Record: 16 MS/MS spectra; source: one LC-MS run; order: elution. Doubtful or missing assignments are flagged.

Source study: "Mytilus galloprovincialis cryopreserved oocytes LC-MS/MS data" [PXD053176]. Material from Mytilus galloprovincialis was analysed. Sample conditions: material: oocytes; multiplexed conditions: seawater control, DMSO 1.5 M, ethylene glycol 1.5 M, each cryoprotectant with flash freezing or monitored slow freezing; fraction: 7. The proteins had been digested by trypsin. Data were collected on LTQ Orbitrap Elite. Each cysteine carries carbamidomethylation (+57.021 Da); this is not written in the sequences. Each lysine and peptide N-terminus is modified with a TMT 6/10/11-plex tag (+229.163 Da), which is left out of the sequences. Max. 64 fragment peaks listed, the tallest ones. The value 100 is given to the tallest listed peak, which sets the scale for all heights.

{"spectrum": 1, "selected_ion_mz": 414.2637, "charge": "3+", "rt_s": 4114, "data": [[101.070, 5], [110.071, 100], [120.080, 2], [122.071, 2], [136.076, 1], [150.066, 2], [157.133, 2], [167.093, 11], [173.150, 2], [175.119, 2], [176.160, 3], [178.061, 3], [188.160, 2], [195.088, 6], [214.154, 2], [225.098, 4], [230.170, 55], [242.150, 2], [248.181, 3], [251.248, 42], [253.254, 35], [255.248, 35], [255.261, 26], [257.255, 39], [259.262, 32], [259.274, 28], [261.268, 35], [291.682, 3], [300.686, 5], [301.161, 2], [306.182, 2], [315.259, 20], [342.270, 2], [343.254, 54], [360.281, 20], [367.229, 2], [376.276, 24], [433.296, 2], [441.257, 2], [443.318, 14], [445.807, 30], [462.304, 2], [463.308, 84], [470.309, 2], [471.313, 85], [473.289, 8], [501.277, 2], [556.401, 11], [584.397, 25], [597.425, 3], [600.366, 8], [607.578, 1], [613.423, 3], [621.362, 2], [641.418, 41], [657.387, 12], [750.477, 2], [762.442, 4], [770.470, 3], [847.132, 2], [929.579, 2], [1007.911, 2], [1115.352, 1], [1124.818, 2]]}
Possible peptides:
1. LQLGHSK, probability 90%
Labelled peaks:
376.276,y1
463.308,y2
600.366,y3
300.686,y3^2
657.387,y4
770.470,y5
343.254,b1
471.313,b2
584.397,b3
641.418,b4
291.682,y3-H2O^2
441.257,y6-NH3^2
315.259,a1
443.318,a2
556.401,a3
613.423,a4
167.093,internal-GH-CO
195.088,internal-GH
214.154,internal-QL-CO
225.098,internal-HS
242.150,internal-QL
101.070,imm Q
110.071,imm H
230.170,whole tag

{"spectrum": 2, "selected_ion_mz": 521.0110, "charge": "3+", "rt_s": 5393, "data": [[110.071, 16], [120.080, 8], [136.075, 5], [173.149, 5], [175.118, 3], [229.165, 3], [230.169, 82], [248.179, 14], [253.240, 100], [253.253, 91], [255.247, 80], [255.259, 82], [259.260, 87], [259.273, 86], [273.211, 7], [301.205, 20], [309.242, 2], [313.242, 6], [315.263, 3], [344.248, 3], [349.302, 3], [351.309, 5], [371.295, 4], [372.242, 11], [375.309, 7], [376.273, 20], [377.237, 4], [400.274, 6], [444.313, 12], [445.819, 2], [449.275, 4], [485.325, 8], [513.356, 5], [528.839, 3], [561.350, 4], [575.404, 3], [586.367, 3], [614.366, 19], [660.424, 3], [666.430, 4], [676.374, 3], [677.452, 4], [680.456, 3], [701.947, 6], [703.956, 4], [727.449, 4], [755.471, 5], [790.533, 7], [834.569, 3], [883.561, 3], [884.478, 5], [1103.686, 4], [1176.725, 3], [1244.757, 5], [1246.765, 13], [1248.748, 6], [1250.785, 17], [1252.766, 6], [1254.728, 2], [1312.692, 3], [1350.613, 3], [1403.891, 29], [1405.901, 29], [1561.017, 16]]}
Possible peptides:
1. AALEITKK, probability 90%
Labelled peaks:
376.273,y1
834.569,y3
301.205,b1
372.242,b2
485.325,b3
614.366,b4
727.449,b5
273.211,a1
344.248,a2
1561.017,precursor
230.169,whole tag

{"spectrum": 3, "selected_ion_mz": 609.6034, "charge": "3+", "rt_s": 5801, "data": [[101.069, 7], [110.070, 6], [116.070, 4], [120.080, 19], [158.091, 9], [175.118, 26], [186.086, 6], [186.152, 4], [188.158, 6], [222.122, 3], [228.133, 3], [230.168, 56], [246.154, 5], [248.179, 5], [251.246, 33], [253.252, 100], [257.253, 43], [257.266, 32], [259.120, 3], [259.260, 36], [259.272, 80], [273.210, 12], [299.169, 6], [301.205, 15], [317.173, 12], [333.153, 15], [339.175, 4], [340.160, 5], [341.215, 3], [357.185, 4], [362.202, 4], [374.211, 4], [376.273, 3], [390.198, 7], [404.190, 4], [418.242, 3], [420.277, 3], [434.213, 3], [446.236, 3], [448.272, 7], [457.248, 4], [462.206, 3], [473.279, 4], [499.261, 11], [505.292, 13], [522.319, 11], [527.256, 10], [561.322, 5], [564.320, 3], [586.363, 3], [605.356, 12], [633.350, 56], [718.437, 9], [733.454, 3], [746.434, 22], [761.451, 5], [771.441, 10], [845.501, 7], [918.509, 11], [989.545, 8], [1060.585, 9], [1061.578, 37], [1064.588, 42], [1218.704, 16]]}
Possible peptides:
1. CHFWQFECNNR, probability 80%
2. something unlisted, probability 20%
Labelled peaks:
175.118,y1
390.198,b1
527.256,b2
158.091,y1-NH3
362.202,a1
499.261,a2
101.069,imm Q
110.070,imm H
120.080,imm F
230.168,whole tag

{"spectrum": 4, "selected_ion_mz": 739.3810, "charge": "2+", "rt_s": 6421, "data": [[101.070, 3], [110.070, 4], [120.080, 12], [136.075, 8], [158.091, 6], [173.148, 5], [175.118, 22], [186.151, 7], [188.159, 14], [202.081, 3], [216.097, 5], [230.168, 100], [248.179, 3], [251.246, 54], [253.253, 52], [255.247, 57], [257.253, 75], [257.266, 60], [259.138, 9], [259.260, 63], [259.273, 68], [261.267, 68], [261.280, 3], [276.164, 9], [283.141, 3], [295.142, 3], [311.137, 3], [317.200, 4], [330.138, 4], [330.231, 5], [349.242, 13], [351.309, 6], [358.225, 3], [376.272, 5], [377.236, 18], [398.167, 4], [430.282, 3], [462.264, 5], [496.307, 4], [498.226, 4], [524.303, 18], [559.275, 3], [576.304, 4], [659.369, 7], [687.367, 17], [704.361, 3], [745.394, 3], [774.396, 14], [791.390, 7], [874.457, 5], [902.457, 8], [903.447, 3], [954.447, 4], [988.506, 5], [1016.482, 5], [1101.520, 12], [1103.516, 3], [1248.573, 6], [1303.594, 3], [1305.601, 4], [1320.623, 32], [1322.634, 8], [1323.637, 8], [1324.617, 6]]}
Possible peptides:
1. FFYSQNSVTR, probability 99%
Labelled peaks:
175.118,y1
276.164,y2
462.264,y4
576.304,y5
704.361,y6
791.390,y7
954.447,y8
1101.520,y9
377.236,b1
524.303,b2
687.367,b3
774.396,b4
902.457,b5
1016.482,b6
1103.516,b7
158.091,y1-NH3
259.138,y2-NH3
559.275,y5-NH3
349.242,a1
496.307,a2
659.369,a3
874.457,a5
988.506,a6
330.138,internal-SQN
398.167,internal-FYS
101.070,imm Q
120.080,imm F
136.075,imm Y
230.168,whole tag

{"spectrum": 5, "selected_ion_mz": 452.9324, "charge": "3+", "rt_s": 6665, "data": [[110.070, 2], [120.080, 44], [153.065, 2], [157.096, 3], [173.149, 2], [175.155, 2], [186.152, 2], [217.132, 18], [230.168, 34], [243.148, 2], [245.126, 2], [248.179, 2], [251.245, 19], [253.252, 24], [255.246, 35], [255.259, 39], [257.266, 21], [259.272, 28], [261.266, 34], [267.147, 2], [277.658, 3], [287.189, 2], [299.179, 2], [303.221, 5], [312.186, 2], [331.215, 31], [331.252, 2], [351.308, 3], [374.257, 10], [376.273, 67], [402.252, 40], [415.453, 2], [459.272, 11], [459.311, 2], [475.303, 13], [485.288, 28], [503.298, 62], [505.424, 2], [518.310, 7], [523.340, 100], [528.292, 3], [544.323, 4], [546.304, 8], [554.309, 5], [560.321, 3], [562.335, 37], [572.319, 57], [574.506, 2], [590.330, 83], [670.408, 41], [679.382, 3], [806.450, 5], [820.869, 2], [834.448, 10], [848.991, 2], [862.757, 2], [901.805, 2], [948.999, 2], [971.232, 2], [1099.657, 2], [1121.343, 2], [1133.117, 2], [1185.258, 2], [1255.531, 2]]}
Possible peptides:
1. TATSPFFK, probability 99%
Labelled peaks:
376.273,y1
523.340,y2
670.408,y3
331.215,b1
402.252,b2
503.298,b3
590.330,b4
834.448,b6
485.288,b3-H2O
572.319,b4-H2O
303.221,a1
374.257,a2
475.303,a3
562.335,a4
806.450,a6
217.132,internal-PF-CO
245.126,internal-PF
120.080,imm F
230.168,whole tag

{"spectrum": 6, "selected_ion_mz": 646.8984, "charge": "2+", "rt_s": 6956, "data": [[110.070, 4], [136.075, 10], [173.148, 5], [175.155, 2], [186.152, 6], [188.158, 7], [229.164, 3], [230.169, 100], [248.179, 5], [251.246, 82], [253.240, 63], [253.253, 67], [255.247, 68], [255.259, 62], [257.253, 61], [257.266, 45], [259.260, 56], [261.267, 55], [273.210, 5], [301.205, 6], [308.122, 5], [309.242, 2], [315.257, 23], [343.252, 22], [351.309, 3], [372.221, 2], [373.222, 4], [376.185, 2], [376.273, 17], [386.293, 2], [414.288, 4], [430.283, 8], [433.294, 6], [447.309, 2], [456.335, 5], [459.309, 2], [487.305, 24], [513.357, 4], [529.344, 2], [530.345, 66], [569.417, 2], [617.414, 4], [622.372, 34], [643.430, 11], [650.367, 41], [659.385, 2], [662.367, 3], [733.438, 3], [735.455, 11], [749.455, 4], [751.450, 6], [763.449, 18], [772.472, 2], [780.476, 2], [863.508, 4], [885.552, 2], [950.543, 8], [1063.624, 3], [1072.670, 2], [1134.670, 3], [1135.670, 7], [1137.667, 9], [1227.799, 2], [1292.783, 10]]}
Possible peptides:
1. LSGYLPGK, probability 99%
Labelled peaks:
376.273,y1
433.294,y2
530.345,y3
643.430,y4
863.508,y6
950.543,y7
343.252,b1
430.283,b2
487.305,b3
650.367,b4
763.449,b5
315.257,a1
459.309,a3
622.372,a4
735.455,a5
1292.783,precursor
308.122,internal-SGY
136.075,imm Y
230.169,whole tag

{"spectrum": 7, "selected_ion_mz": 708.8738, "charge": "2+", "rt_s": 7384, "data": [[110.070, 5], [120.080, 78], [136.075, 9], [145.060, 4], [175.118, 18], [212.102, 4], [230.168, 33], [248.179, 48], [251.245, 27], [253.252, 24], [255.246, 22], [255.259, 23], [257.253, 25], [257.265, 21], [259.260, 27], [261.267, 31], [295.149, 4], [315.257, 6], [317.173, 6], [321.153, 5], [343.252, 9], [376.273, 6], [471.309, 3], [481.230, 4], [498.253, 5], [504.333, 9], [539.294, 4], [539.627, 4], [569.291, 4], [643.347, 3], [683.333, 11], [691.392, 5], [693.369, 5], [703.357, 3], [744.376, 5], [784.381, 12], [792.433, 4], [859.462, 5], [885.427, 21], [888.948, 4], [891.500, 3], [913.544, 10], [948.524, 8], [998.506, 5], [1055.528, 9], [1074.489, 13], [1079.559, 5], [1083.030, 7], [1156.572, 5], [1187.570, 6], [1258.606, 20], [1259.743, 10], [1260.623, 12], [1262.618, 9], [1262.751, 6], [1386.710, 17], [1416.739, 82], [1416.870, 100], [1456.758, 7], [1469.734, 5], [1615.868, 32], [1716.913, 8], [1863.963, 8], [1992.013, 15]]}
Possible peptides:
1. LFNSTVGMYR, probability 99%
Labelled peaks:
175.118,y1
1074.489,y9
343.252,b1
691.392,b4
792.433,b5
891.500,b6
948.524,b7
1079.559,b8
321.153,y2-NH3
315.257,a1
1416.739,precursor
120.080,imm F
136.075,imm Y
230.168,whole tag

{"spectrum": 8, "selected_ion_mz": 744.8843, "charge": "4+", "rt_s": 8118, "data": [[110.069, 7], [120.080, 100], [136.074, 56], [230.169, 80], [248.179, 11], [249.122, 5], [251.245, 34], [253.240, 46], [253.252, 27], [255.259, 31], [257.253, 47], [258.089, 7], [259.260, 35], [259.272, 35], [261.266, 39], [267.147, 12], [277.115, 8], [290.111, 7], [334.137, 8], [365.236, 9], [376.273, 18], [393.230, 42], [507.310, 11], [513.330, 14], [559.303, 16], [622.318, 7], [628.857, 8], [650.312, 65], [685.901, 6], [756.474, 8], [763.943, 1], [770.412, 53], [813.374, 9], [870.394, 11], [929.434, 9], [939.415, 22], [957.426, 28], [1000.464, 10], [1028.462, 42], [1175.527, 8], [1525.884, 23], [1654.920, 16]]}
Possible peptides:
1. YPCYGSAFFEGVIEKPCHK, probability 99%
Labelled peaks:
376.273,y1
513.330,y2
770.412,y4
628.857,y6^2
1525.884,y9
1654.920,y10
393.230,b1
650.312,b3
813.374,b4
870.394,b5
957.426,b6
1028.462,b7
1175.527,b8
939.415,b6-H2O
365.236,a1
622.318,a3
929.434,a6
1000.464,a7
249.122,internal-FE-CO
258.089,internal-PC
277.115,internal-FE
334.137,internal-FEG
110.069,imm H
120.080,imm F
136.074,imm Y
230.169,whole tag

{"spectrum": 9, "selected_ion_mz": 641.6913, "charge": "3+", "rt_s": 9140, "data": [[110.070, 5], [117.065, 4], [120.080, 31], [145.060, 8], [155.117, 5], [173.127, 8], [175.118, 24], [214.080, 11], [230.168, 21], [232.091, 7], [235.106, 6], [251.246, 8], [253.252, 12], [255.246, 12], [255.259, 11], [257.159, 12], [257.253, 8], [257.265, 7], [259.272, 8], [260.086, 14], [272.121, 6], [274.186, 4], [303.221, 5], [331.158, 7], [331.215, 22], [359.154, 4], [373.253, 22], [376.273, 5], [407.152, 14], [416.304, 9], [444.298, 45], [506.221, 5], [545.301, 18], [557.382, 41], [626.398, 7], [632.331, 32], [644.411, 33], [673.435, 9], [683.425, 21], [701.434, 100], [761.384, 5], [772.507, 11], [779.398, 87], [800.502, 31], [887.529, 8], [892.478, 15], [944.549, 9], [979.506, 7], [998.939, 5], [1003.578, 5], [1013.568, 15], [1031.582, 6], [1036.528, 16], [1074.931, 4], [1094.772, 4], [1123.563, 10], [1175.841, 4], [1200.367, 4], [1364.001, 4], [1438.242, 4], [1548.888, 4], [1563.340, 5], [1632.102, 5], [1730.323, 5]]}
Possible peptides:
1. TIISGVSGSIFSGDVVR, probability 99%
Labelled peaks:
175.118,y1
274.186,y2
373.253,y3
545.301,y5
632.331,y6
779.398,y7
892.478,y8
979.506,y9
1036.528,y10
1123.563,y11
331.215,b1
444.298,b2
557.382,b3
644.411,b4
701.434,b5
800.502,b6
887.529,b7
944.549,b8
1031.582,b9
257.159,y2-NH3
761.384,y7-H2O
626.398,b4-H2O
683.425,b5-H2O
1013.568,b9-H2O
303.221,a1
416.304,a2
673.435,a5
772.507,a6
117.065,internal-SG-CO
145.060,internal-SG
214.080,internal-SGS-H2O
232.091,internal-SGS
235.106,internal-FS
260.086,internal-SGD
272.121,internal-GDV
331.158,internal-SGVS
359.154,internal-SGDV
407.152,internal-FSGD
120.080,imm F
230.168,whole tag

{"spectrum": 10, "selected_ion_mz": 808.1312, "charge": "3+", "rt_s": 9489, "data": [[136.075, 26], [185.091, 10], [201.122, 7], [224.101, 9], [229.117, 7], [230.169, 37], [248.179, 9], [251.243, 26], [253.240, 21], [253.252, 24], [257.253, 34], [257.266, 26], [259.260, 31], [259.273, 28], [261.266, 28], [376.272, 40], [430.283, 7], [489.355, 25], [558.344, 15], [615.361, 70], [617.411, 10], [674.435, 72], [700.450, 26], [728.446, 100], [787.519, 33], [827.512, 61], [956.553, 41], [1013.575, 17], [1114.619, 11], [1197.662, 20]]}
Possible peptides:
1. LSQGIVEGTTVGTYIGQLK, probability 99%
Labelled peaks:
376.272,y1
489.355,y2
617.411,y3
674.435,y4
787.519,y5
430.283,b2
558.344,b3
615.361,b4
728.446,b5
827.512,b6
956.553,b7
1013.575,b8
1114.619,b9
1197.662,b10-H2O
700.450,a5
201.122,internal-TV
229.117,internal-VE
136.075,imm Y
230.169,whole tag

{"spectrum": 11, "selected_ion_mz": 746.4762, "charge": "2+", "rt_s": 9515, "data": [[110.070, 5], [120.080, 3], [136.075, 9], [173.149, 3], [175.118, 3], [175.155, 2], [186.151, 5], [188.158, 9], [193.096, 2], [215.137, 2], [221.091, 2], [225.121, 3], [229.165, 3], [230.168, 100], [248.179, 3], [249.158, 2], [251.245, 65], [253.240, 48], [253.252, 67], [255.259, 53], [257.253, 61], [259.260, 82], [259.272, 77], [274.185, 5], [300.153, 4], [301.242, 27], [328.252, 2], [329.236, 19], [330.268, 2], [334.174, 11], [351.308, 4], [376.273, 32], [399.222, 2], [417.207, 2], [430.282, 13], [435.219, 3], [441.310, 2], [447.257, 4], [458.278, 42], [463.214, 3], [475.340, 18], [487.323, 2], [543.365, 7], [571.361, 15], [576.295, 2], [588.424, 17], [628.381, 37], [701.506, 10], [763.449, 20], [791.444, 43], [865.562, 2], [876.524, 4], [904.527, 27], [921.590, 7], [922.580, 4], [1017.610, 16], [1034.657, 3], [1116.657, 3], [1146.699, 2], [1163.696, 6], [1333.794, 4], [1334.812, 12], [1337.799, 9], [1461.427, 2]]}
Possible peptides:
1. VELGYLLVK, probability 99%
Labelled peaks:
376.273,y1
475.340,y2
588.424,y3
701.506,y4
921.590,y6
329.236,b1
458.278,b2
571.361,b3
628.381,b4
791.444,b5
904.527,b6
1017.610,b7
1146.699,y8-NH3
301.242,a1
430.282,a2
543.365,a3
763.449,a5
300.153,internal-ELG
334.174,internal-LGY
447.257,internal-LGYL
463.214,internal-ELGY
136.075,imm Y
230.168,whole tag

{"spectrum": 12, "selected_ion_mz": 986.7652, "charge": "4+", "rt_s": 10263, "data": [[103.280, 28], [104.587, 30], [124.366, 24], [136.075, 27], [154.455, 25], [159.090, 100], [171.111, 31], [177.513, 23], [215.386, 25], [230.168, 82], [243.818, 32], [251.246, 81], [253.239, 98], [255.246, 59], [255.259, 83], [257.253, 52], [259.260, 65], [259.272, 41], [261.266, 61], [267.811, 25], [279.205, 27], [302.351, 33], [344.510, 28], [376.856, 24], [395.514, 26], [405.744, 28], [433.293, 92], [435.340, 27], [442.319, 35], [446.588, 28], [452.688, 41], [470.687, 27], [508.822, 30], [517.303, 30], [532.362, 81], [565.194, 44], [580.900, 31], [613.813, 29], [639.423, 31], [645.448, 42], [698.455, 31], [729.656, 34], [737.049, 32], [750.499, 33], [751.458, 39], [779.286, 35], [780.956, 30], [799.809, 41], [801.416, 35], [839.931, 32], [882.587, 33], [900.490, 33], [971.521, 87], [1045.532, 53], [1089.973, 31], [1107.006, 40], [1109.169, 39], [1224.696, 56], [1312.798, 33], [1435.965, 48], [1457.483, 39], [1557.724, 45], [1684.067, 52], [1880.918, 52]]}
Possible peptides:
1. IVHTAPSGIVQSVNYPDPYPASTDCLWTIVGK, probability 60%
2. something unlisted, probability 40%
Labelled peaks:
433.293,y2
532.362,y3
645.448,y4
442.319,b2
751.458,b5
136.075,imm Y
159.090,imm W
230.168,whole tag

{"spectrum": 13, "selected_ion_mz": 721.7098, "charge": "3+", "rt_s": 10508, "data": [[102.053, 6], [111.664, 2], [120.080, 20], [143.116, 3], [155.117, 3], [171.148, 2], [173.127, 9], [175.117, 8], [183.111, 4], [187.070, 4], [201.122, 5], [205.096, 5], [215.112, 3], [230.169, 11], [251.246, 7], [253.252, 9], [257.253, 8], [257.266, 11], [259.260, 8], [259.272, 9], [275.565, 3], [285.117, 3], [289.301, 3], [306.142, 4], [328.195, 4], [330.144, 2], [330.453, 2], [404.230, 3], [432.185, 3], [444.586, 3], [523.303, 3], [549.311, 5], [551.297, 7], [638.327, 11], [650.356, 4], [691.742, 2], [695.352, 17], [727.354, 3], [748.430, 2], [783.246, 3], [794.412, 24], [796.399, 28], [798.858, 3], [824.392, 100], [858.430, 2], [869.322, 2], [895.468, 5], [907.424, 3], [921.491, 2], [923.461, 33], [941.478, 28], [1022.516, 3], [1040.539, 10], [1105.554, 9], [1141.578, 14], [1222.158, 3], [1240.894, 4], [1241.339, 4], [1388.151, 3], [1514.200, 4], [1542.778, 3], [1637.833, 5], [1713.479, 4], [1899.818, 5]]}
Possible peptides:
1. SSFSGEVVTVFGSTGFLGR, probability 99%
Labelled peaks:
175.117,y1
549.311,y5
650.356,y6
794.412,y8
941.478,y9
1040.539,y10
1141.578,y11
404.230,b2
551.297,b3
638.327,b4
695.352,b5
824.392,b6
923.461,b7
1022.516,b8
215.112,y2-NH3
328.195,y3-NH3
1105.554,b9-H2O
523.303,a3
796.399,a6
895.468,a7
173.127,internal-VT-CO
183.111,internal-VT-H2O
187.070,internal-GE
201.122,internal-VT
205.096,internal-FG
306.142,internal-TGF
102.053,imm E
120.080,imm F
230.169,whole tag

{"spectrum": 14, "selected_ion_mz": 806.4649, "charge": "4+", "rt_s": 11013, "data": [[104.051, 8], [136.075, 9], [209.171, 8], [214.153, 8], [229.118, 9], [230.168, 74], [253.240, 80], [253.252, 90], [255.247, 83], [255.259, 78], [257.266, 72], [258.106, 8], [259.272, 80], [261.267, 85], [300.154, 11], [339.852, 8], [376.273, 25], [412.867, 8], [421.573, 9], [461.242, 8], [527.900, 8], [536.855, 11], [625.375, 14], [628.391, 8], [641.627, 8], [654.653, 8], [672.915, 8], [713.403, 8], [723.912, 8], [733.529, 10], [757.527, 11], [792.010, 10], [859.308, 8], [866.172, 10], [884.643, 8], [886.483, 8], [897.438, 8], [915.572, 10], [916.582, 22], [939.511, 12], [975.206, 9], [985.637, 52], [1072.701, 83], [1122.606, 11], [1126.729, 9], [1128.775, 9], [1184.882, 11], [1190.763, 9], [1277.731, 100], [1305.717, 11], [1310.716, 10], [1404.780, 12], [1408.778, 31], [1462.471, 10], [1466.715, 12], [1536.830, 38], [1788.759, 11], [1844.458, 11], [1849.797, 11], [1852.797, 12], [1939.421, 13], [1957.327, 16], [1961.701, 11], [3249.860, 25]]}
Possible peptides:
1. GKLIDYEMQLLDAAMPELKK, probability 90%
Labelled peaks:
376.273,y1
733.529,y2
1072.701,y5
536.855,y5^2
757.527,b3
985.637,b5
1277.731,b7
1408.778,b8
1536.830,b9
939.511,b12^2
258.106,internal-DAA
300.154,internal-LDA
104.051,imm M
136.075,imm Y
230.168,whole tag

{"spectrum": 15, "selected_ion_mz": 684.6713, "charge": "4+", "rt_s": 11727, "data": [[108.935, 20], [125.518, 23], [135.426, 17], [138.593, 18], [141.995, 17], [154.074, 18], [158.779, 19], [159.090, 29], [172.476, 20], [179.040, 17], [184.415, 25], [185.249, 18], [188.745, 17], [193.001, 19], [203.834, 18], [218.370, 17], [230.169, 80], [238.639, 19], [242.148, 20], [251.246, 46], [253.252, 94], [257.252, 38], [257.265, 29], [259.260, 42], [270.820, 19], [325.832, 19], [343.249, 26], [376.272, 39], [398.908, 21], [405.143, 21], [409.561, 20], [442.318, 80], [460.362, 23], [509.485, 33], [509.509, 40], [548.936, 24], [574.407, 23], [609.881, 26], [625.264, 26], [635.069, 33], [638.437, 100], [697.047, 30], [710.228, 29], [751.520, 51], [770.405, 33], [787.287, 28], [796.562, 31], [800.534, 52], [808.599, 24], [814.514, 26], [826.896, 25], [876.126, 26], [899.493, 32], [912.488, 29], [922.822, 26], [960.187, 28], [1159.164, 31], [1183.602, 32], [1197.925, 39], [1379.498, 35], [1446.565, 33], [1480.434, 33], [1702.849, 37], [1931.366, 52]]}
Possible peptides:
1. LVPVLQELLNDDKPLTIK, probability 90%
Labelled peaks:
376.272,y1
800.534,y5
343.249,b1
442.318,b2
638.437,b4
751.520,b5
230.169,whole tag

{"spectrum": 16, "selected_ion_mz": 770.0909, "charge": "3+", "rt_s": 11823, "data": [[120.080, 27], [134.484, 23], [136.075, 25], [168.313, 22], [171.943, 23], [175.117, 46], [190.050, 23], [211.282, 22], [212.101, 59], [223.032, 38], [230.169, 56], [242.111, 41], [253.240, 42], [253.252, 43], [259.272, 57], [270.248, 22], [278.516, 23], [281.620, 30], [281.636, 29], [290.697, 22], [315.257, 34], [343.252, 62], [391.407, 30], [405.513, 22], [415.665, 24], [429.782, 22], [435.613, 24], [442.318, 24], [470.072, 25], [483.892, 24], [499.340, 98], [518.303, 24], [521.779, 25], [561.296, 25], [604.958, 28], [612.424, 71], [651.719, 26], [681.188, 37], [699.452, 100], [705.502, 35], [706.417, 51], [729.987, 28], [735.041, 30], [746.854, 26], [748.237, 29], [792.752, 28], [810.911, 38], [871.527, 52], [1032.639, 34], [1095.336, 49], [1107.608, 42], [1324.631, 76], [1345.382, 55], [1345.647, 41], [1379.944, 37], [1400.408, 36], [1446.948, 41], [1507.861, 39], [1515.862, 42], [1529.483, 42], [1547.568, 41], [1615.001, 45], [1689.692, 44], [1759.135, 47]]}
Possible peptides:
1. LVGLSATLPNYEDVATFLR, probability 90%
Labelled peaks:
175.117,y1
706.417,y6
1324.631,y11
343.252,b1
442.318,b2
499.340,b3
612.424,b4
699.452,b5
518.303,y4-H2O
315.257,a1
120.080,imm F
136.075,imm Y
230.169,whole tag